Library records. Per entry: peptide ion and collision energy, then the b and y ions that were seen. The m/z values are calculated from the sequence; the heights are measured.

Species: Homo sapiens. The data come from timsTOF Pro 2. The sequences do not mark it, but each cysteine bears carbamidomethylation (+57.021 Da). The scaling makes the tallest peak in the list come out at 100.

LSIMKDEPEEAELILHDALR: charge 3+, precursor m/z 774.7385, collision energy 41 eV
<pre>
mass=288.203;height=7 y2
mass=306.167;height=50 y5^2+
mass=314.207;height=29 b3
mass=359.240;height=46 y3
mass=362.709;height=54 y6^2+
mass=409.210;height=57 b7^2+
mass=445.248;height=28 b4
mass=457.736;height=44 b8^2+
mass=474.267;height=86 y4
mass=475.793;height=62 y8^2+
mass=540.314;height=55 y9^2+
mass=573.343;height=43 b5
mass=575.833;height=44 y10^2+
mass=586.779;height=43 b10^2+
mass=611.326;height=79 y5
mass=622.297;height=89 b11^2+
mass=640.354;height=41 y11^2+
mass=686.819;height=38 b12^2+
mass=688.370;height=33 b6
mass=724.410;height=100 y6
mass=743.361;height=33 b13^2+
mass=753.402;height=40 y13^2+
mass=817.412;height=28 b7
mass=817.923;height=71 y14^2+
mass=837.494;height=55 y7
mass=875.436;height=62 y15^2+
mass=914.465;height=36 b8
mass=939.484;height=65 y16^2+
mass=950.578;height=34 y8
mass=1005.004;height=77 y17^2+
mass=1043.508;height=34 b9
mass=1061.546;height=67 y18^2+
mass=1079.621;height=10 y9
mass=1105.062;height=54 y19^2+
mass=1150.658;height=36 y10
mass=1243.588;height=31 b11
mass=1279.700;height=30 y11
mass=1372.630;height=32 b12
mass=1485.714;height=29 b13
mass=1505.796;height=31 y13
mass=1598.798;height=11 b14
</pre>

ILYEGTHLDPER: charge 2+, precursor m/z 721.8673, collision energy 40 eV
<pre>
mass=401.214;height=98 y3
mass=516.241;height=68 y4
mass=629.325;height=44 y5
mass=677.350;height=54 b6
mass=766.384;height=72 y6
mass=814.409;height=36 b7
mass=867.432;height=50 y7
mass=924.453;height=44 y8
mass=1042.520;height=46 b9
mass=1053.496;height=61 y9
mass=1216.559;height=69 y10
mass=1268.616;height=100 b11
mass=1329.643;height=43 y11
</pre>

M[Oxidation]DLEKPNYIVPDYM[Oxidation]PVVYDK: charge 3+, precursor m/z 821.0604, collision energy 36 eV
<pre>
mass=262.140;height=18 y2
mass=263.070;height=63 b2
mass=376.154;height=71 b3
mass=425.203;height=37 y3
mass=504.229;height=74 b8^2+
mass=505.196;height=30 b4
mass=515.749;height=35 y8^2+
mass=524.271;height=38 y4
mass=560.771;height=73 b9^2+
mass=610.305;height=56 b10^2+
mass=621.789;height=86 y10^2+
mass=623.340;height=14 y5
mass=633.291;height=23 b5
mass=671.323;height=48 y11^2+
mass=720.393;height=66 y6
mass=730.344;height=28 b6
mass=797.877;height=38 b13^2+
mass=844.387;height=59 b7
mass=867.428;height=30 y7
mass=1007.450;height=100 b8
mass=1030.491;height=34 y8
mass=1120.534;height=40 b9
mass=1145.518;height=23 y9
mass=1219.603;height=26 b10
mass=1242.571;height=73 y10
mass=1341.640;height=24 y11
</pre>

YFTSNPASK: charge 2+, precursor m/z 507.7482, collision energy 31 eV
<pre>
mass=311.139;height=46 b2
mass=402.235;height=34 y4
mass=516.278;height=28 y5
mass=603.310;height=19 y6
mass=613.262;height=29 b5
mass=704.357;height=100 y7
mass=851.426;height=27 y8
</pre>

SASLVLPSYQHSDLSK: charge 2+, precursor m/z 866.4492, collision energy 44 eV
<pre>
mass=347.229;height=32 y3
mass=359.193;height=100 b4
mass=458.261;height=45 b5
mass=686.347;height=37 y6
mass=1161.553;height=44 y10
mass=1274.638;height=16 y11
</pre>